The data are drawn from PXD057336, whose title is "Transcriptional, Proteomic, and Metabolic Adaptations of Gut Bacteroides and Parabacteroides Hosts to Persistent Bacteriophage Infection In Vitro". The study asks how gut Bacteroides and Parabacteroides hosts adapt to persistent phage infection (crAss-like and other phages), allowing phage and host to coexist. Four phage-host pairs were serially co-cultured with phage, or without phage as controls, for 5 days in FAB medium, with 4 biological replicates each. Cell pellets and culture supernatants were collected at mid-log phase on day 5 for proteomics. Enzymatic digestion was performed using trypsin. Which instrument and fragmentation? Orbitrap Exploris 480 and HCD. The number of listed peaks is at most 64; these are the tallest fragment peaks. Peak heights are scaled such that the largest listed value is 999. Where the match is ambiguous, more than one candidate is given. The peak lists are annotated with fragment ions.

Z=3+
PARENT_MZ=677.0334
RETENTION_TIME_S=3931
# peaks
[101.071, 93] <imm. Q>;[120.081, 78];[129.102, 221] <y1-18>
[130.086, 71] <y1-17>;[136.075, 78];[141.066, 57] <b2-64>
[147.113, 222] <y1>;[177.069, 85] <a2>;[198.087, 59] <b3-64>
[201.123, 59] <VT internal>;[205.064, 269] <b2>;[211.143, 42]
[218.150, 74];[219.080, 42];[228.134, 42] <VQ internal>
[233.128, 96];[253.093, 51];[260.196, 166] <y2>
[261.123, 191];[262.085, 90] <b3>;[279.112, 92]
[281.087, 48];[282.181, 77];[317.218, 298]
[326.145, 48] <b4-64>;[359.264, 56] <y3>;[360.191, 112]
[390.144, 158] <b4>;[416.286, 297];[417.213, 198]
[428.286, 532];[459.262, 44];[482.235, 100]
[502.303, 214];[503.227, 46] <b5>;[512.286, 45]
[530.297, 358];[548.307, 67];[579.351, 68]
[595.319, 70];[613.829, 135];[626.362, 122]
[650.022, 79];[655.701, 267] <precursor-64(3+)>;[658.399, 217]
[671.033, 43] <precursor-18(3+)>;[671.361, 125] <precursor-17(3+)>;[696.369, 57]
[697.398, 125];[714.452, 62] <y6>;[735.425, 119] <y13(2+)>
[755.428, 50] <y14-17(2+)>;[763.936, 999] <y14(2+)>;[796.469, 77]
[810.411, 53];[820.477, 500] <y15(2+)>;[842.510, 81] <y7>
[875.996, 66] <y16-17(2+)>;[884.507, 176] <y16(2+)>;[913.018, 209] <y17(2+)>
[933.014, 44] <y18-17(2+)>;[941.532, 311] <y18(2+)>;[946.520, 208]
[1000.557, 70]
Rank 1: M(+15.99)GGQLGGDRVTVQNLQVLK
Match confidence: 99%
Theoretical neutral mass: 2028.0786 Da | Mass error: -0.1 ppm | Matched intensity: 52% | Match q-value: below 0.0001 | Observed mass: 2028.078 Da
Apparently also in the isolation window: GAPEGFVAPVTPGR/2 at m/z 677.86, with y6 (626.362), y7 (697.398), y8 (796.469), y10 (1000.557)